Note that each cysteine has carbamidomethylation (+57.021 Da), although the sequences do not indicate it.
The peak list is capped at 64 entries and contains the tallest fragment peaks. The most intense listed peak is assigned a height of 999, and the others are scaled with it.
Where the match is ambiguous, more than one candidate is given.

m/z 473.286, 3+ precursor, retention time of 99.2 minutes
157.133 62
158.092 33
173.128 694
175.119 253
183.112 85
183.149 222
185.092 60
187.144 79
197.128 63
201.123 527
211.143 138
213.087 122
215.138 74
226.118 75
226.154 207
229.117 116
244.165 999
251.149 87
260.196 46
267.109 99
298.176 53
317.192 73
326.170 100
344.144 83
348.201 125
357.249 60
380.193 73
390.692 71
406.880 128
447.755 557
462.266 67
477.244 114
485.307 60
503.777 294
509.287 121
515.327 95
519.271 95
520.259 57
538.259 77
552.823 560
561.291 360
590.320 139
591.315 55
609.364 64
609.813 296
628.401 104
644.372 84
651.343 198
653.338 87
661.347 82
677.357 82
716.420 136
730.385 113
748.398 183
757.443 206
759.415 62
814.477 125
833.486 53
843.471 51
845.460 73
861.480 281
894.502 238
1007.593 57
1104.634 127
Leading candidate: ISIPLHELSALPK
P(correct): 99%
Elemental formula: C66H112N16O18
Calculated monoisotopic mass: 1416.8341 Da
Backbone bonds with an ion: 8 of 12
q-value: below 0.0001
Taxon: Ruegeria pomeroyi
Order not fixed by the main ion series: I1-S2, L8-A10, P12-K13
Labelled peaks:
173.128  a2+
183.112  b2-H2O+
183.149  IP-CO internal
201.123  b2+
211.143  IP internal
226.154  y2-H2O+
244.165  y2+
251.149  LH internal
267.109  HE internal
298.176  SIP internal
348.201  PLH internal
357.249  y3+
380.193  LHE internal
447.755  y8++
477.244  PLHE internal
552.823  y10++
609.364  y11++
628.401  y6+
644.372  y12-NH3++
677.357  PLHELS internal
757.443  y7+
894.502  y8+
1007.593  y9+
1104.634  y10+

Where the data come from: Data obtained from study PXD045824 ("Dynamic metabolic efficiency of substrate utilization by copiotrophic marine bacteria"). The study's record names Alteromonas macleodii and Ruegeria pomeroyi DSS-3. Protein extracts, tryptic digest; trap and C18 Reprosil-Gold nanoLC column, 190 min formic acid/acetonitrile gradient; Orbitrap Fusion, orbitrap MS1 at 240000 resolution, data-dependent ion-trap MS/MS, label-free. Sample conditions: strain: DSS-3; material: cells; medium: acetate. Digestion enzyme: trypsin. Source instrument: Orbitrap Fusion.